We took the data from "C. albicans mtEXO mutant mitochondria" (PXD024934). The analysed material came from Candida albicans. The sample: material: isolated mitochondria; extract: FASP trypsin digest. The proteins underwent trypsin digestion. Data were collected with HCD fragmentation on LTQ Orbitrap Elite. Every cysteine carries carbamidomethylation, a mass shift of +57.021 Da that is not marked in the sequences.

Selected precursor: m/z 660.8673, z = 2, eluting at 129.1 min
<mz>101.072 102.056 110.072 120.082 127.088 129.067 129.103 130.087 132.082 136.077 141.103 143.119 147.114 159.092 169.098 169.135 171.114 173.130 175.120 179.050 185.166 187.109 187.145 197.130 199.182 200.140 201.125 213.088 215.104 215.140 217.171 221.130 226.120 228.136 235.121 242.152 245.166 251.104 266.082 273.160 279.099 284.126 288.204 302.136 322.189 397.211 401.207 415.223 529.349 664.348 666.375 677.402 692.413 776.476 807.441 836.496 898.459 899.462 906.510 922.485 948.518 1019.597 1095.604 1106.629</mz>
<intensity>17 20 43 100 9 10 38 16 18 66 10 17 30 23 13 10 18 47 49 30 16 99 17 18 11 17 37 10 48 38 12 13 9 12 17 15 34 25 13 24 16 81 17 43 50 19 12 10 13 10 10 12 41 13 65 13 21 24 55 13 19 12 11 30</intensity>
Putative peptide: DVSLVDYIQIR (prob. 99%)
Molecular formula: C59H97N15O19
Monoisotopic mass: 1319.7085 Da
Precursor error: +8.7 ppm
Explained intensity: 40%
Cleavages seen: 8 of 10
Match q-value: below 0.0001
Peaks accounted for: Q immonium at 101.072, Y immonium at 136.077, y1 at 175.120, a2 at 187.109, b2 at 215.104, b3-H2O at 284.126, y2 at 288.204, b3 at 302.136, b4-H2O at 397.211, b4 at 415.223, y4 at 529.349, y5 at 692.413, y6 at 807.441, y7 at 906.510, y8 at 1019.597, y9 at 1106.629